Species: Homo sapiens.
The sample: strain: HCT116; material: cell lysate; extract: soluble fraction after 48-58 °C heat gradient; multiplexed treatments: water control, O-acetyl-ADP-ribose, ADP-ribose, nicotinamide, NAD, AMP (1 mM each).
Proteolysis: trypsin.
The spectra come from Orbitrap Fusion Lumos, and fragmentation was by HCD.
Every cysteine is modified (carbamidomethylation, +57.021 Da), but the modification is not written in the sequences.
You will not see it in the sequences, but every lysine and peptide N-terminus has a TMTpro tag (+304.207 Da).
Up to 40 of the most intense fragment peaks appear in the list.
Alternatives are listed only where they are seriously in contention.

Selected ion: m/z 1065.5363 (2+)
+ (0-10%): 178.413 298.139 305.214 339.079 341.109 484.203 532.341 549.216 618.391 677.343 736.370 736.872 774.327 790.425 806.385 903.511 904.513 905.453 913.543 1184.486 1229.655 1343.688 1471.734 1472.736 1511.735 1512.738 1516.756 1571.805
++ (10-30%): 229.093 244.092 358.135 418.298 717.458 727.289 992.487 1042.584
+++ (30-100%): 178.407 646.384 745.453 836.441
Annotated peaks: 418.30 b1 +I | 532.34 b2 +N | 646.38 b3 +N | 745.45 b4 +V | 913.54 b6 +PA | 1042.58 b7 +E | 1471.73 b11 | 618.39 a3 | 717.46 a4 | 298.14 int PAE | 358.14 int NNE | 484.20 int PAEGE | 305.21 tag ion | 1472.74 b11+i
Peptide matches: {"INNVPAEGENEVNNELA": "90%"}
Modifications: only the fixed ones | Formula: C83[13C]7H145N23[15N]2O34 | Monoisotopic mass: 2129.0561 Da | Intensity explained: 48% | Bond coverage: 7 of 16 | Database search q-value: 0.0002 | Protein match: CYFIP-related Rac1 interactor B (CYRIB, Q9NUQ9) | Protein positions: 168-184 | Species: Homo sapiens | Observed mass: 2129.058 Da | Specificity: one end was not made by the enzyme | Order not shown by the fragments: P5-A6, G8-E11, V12-A17